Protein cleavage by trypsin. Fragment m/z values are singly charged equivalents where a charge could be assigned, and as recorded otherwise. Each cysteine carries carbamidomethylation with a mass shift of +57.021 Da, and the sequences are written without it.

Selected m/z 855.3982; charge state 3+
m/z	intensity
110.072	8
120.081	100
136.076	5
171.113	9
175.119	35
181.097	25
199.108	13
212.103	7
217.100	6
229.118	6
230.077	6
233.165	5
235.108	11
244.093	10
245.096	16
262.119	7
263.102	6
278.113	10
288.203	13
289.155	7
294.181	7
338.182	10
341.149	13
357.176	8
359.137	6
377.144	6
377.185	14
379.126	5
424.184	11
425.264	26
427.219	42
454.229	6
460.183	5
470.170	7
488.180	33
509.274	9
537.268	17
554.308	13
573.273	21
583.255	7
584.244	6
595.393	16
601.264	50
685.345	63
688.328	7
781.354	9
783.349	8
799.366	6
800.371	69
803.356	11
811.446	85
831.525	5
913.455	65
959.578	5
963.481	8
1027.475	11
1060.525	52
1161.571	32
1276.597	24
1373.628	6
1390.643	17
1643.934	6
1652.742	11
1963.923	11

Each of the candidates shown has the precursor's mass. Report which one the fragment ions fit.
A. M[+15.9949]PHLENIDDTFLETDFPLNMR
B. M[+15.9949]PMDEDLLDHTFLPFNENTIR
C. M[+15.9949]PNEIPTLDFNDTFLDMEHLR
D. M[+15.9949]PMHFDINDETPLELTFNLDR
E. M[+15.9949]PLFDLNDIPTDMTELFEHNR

Answer: C, M[+15.9949]PNEIPTLDFNDTFLDMEHLR. Count of matched b and y ions: 2 for A, 3 for B, 19 for C, 2 for D and 2 for E.

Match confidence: secure, 99%
Peak assignments:
110.072 Imm-H
120.081 Imm-F
171.113 int. PT-CO
175.119 y1
181.097 b2-CH4SO
199.108 int. PT
212.103 int. PN
217.100 a2
229.118 int. LD
230.077 int. ND
235.108 int. DF-CO
244.093 int. NE
245.096 b2
262.119 int. FN
263.102 int. DF
288.203 y2
357.176 int. NEI
359.137 b3
377.144 int. DFN
424.184 b4-CH4SO
425.264 y3
427.219 int. PTLD
454.229 int. PNEI
460.183 a4
470.170 b4-H2O
488.180 b4
537.268 b5-CH4SO
554.308 y4
573.273 a5
583.255 b5-H2O
584.244 b5-NH3
601.264 b5
685.345 y5
688.328 int. PTLDFN
781.354 b7-H2O
783.349 y6-NH3
799.366 b7
800.371 y6
913.455 y7
963.481 b9-CH4SO
1027.475 b9
1060.525 y8
1161.571 y9
1276.597 y10
1373.628 y11-NH3
1390.643 y11
1652.742 y13
1963.923 y16